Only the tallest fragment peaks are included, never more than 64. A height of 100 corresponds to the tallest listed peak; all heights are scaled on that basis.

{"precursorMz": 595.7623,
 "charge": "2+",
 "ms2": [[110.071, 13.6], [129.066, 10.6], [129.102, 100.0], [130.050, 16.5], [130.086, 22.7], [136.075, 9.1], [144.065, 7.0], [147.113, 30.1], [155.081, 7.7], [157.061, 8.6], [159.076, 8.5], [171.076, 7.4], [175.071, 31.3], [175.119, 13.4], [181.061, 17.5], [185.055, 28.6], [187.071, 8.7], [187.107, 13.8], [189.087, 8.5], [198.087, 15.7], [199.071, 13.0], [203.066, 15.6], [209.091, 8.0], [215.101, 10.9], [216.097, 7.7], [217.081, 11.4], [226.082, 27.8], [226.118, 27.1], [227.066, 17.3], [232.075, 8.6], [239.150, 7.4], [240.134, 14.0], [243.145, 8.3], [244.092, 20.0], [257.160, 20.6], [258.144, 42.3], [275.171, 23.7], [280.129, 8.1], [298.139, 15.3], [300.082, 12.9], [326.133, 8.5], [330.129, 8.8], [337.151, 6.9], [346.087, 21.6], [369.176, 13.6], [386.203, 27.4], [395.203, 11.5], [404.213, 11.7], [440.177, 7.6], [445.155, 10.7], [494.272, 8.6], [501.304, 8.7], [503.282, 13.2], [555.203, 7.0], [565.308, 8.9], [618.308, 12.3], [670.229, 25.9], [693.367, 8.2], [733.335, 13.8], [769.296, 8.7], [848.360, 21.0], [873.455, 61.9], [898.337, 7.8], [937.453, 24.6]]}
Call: QDVDDDVEQK
ID confidence: 0.99
Mods: none; Molecular formula: C47H75N13O23; Calculated monoisotopic mass: 1189.5099 Da; Precursor error: +0.1 ppm; Explained intensity: 49%; Cleavages seen: 8 of 9; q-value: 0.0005
Annotation: {"y1-H2O": 129.102, "y2-NH3": 258.144, "y1": 147.113, "b2-H2O": 226.082, "y3-H2O": 386.203, "b6-H2O": 670.229, "y2": 275.171, "y1-NH3": 130.086, "int(DDD)": 346.087, "y7": 848.360, "y2-H2O": 257.160, "b2": 244.092, "b2-NH3": 227.066, "y6": 733.335, "y4": 503.282, "y5": 618.308, "y3": 404.213, "int(DVDD)": 445.155, "int(DVD)": 330.129, "b7-H2O": 769.296, "b3-NH3": 326.133, "b8-H2O": 898.337, "a2": 216.097, "b4-H2O": 440.177, "b5-H2O": 555.203}

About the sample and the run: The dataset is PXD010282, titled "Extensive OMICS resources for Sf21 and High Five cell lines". The study covers Spodoptera frugiperda and Trichoplusia ni. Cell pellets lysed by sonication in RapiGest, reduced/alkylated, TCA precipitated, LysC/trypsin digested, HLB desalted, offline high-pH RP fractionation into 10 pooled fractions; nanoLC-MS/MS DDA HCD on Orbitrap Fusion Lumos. Recorded for this sample: strain: Sf21; material: cells; extract: tryptic peptides, high pH reversed-phase prefractionated; method: MaxQuant Andromeda peak list, HCD FTMS. Enzymatic digestion was performed using trypsin. Multiply charged fragments may be listed at their singly charged m/z, since the data were charge-deconvoluted.